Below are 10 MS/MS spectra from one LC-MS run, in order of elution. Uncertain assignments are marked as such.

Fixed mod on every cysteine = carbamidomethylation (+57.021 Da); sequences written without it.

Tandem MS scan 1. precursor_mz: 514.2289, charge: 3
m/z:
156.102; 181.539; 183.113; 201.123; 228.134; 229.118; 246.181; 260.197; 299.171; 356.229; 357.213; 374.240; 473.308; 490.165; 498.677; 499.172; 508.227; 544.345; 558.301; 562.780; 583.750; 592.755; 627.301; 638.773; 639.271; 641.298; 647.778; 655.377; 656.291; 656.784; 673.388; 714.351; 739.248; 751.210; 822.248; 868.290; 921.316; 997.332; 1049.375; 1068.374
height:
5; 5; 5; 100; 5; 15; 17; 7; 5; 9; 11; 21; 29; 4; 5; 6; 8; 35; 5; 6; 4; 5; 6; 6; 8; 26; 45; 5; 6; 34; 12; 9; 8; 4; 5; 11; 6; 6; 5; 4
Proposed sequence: DIQENDEEAVQVK + an aluminium ion in place of three protons (+23.958 Da) (site open) [90%]
Explained peaks: a(2) (201.123), y(11)-H2O 2+ (647.778), y(5) (544.345), y(11) 2+ (656.784), y(4) (473.308), y(3) (374.240), y(2) (246.181), b(2) (229.118), y(6) (673.388), b(7) (868.290), y(3)-NH3 (357.213), y(3)-H2O (356.229), prec-H2O 3+ (508.227), b(6) (739.248), b(8) (997.332), y(6)-H2O (655.377), AVQ internal (299.171), y(10) 2+ (592.755), VQ internal (228.134), b(9) (1068.374), y(10)-H2O 2+ (583.750)

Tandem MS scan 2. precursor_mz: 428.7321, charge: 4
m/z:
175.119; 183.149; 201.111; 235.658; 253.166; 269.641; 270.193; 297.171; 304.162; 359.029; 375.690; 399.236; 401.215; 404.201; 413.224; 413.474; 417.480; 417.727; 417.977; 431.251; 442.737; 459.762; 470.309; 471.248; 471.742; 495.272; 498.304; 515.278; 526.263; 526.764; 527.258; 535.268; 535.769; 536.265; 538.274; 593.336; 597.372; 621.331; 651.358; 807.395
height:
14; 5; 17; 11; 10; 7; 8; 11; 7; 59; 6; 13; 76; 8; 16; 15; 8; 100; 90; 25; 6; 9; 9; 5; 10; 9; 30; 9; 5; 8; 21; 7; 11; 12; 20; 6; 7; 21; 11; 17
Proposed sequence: unknown

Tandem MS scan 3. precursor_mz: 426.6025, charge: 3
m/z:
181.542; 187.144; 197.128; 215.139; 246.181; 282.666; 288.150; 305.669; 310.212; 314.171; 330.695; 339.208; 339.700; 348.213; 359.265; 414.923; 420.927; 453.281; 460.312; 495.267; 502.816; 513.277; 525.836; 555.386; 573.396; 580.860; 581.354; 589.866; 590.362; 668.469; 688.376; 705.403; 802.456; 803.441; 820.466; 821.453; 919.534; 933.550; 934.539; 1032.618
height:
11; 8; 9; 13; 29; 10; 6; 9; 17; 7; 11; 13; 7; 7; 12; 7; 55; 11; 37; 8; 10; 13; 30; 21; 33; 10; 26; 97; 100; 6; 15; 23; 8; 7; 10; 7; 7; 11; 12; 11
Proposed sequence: no confident match

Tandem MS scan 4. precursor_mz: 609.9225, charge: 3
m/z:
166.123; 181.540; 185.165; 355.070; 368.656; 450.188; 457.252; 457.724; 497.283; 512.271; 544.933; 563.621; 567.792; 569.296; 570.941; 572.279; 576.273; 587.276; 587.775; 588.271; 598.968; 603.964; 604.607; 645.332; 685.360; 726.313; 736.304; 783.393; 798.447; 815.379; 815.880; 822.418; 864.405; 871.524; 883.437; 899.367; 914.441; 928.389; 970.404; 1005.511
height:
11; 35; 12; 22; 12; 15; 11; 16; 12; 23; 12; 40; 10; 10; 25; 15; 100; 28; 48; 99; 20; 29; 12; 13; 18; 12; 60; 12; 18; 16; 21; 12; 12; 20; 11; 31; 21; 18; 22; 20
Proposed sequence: SGM[+15.9949]YTVAMAYCGSGNNK as its M+1 isotope [80%]; or SGMYTVAM[+15.9949]AYCGSGNNK as its M+1 isotope [5%]
Explained peaks (top candidate): y(6) (576.273), y(7) (736.304), y(8) (899.367), y(9) (970.404), b(9) (928.389), y(8) 2+ (450.188), y(7) 2+ (368.656), b(7) (726.313)

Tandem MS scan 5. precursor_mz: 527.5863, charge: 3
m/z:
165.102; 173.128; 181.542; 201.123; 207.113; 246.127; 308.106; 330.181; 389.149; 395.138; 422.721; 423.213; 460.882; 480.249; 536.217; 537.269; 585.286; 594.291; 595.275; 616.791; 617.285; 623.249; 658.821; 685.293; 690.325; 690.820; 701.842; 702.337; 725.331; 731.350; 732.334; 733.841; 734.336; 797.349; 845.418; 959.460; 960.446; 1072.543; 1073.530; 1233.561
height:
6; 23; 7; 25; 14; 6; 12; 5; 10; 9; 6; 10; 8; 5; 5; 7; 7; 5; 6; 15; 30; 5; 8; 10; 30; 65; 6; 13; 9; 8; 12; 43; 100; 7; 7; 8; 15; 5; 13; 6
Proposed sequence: ISFCLDIHN[+0.9840]M[+15.9949]SVK [95%]
Calculated mass: 1579.7375 Da; Matched intensity: 69%; Order not fixed by the main ion series: M10-K13
Explained peaks: y(12) 2+ (734.336), y(11) 2+ (690.820), y(10) 2+ (617.285), b(2) (201.123), a(2) (173.128), y(8) (960.446), y(12)-CH4SO 2+ (702.337), y(9) (1073.530), FC internal (308.106), y(6) (732.334), y(7) 2+ (423.213), CLD internal (389.149), SFC internal (395.138), y(12)-H2O 2+ (725.331), y(11) 3+ (460.882), y(11)-CH4SO 2+ (658.821), y(9) 2+ (537.269), y(10)-CH4SO 2+ (585.286), y(7) (845.418), y(10) (1233.561), y(5) (595.275), b(3)-H2O (330.181), y(4) (480.249), FCLD internal (536.217)

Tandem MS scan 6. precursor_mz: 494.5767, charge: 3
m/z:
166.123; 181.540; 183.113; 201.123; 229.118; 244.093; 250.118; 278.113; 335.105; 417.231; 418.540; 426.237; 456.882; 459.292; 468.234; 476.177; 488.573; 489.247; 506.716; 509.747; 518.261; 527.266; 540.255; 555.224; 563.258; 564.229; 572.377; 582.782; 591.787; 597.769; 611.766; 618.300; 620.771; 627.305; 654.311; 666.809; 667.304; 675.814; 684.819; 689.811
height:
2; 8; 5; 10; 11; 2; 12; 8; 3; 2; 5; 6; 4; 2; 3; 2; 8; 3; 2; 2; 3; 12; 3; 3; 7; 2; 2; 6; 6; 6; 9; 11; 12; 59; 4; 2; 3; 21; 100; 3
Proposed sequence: LDAESDLQLAQIK plus a calcium ion in place of two protons (+37.947 Da), site not determined [90%]
Explained peaks: y(12) 2+ (684.819), y(11) 2+ (627.305), y(12)-H2O 2+ (675.814), y(9) 2+ (527.266), b(2) (229.118), y(11)-H2O 2+ (618.300), a(2) (201.123), prec-H2O 3+ (488.573), y(10) 2+ (591.787), y(10)-H2O 2+ (582.782), y(11) 3+ (418.540), y(12) 3+ (456.882), y(9)-H2O 2+ (518.261), y(5) (572.377), y(4) (459.292)

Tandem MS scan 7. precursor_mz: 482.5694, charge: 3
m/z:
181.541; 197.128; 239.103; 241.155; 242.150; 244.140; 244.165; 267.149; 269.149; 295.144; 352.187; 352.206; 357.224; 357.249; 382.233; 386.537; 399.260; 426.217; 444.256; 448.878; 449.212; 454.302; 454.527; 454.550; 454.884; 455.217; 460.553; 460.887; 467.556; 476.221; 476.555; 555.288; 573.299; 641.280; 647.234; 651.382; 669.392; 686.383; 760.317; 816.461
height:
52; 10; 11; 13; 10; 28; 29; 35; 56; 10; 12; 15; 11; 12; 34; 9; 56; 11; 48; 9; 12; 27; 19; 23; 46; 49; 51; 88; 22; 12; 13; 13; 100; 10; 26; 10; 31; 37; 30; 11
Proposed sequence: QEIEEMITAPER [50%]
Explained peaks: y(5) (573.299), y(4)-NH3 (455.217), y(6) (686.383), b(6) (760.317), y(5)-H2O (555.288)

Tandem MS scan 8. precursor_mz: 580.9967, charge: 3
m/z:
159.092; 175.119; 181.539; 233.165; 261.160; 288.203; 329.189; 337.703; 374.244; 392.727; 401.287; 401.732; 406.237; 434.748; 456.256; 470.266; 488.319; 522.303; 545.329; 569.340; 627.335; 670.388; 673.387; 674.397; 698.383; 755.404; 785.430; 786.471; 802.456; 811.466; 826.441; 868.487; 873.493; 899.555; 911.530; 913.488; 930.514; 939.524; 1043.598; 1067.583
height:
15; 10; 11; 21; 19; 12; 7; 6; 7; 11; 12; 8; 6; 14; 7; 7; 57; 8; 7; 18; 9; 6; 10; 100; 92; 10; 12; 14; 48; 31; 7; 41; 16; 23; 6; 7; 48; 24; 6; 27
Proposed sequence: ARDILEIGAQWSILR [99%]
Calculated mass: 1739.9683 Da; Matched intensity: 84%; Order not fixed by the main ion series: A1-I4
Explained peaks: y(5) (674.397), b(6) (698.383), y(4) (488.319), y(8) (930.514), y(6) (802.456), b(8) (868.487), b(7) (811.466), b(10) (1067.583), b(9) (939.524), b(5) (569.340), y(7) (873.493), Imm-W (159.092), b(8) 2+ (434.748), y(6)-NH3 (785.430), y(3) (401.287), y(2) (288.203), y(6)-H2O 2+ (392.727), y(1) (175.119), b(11) 2+ (627.335), y(6) 2+ (401.732), y(9) 2+ (522.303), y(8)-NH3 (913.488), b(4) (456.256), b(9) 2+ (470.266), y(5)-NH3 2+ (329.189), y(9) (1043.598), a(6) (670.388), a(9) (911.530), y(5) 2+ (337.703), b(7) 2+ (406.237)

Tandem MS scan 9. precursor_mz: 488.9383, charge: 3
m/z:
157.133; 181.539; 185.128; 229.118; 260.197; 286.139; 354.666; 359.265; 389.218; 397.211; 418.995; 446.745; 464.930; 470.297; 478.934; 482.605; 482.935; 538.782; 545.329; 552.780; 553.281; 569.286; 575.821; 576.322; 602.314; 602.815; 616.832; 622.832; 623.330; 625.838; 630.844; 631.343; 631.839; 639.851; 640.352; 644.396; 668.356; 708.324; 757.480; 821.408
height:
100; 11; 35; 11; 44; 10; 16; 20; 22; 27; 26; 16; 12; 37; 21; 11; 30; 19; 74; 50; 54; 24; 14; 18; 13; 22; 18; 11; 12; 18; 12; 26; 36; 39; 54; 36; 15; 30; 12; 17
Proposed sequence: unknown

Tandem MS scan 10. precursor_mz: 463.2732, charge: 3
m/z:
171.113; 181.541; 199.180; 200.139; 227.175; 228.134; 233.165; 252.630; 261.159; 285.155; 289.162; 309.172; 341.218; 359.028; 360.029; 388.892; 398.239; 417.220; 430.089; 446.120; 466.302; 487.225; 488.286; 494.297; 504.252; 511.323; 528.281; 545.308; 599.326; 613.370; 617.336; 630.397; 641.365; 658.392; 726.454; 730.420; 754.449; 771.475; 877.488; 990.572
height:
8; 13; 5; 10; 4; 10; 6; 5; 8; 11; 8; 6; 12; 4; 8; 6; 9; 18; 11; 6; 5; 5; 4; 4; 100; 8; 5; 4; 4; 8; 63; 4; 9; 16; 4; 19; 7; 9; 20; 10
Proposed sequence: GLNLLFLLSQNR [99%]
Calculated mass: 1386.7983 Da; Matched intensity: 84%; Order not fixed by the main ion series: G1-L2, N11-R12
Explained peaks: y(4) (504.252), y(5) (617.336), y(7) (877.488), y(6) (730.420), y(3) (417.220), b(6) (658.392), LNL internal (341.218), b(3) (285.155), LN-CO internal (200.139), y(8) (990.572), LN internal (228.134), b(6)-NH3 (641.365), b(4) (398.239), b(7) (771.475), b(2) (171.113), b(5) (511.323), y(2) (289.162), LF internal (261.159), b(7)-NH3 (754.449), LF-CO internal (233.165), y(5) 2+ (309.172), y(4) 2+ (252.630), y(4)-NH3 (487.225), LL-CO internal (199.180), a(6) (630.397), y(5)-H2O (599.326), NLLF internal (488.286), LL internal (227.175), b(5)-NH3 (494.297)

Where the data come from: This one is from Homo sapiens. Recorded for this sample: treatment: in situ SDA crosslinking with UV; fraction: SEC fraction 9. Digestion protease: trypsin. Acquisition was done on Orbitrap Eclipse.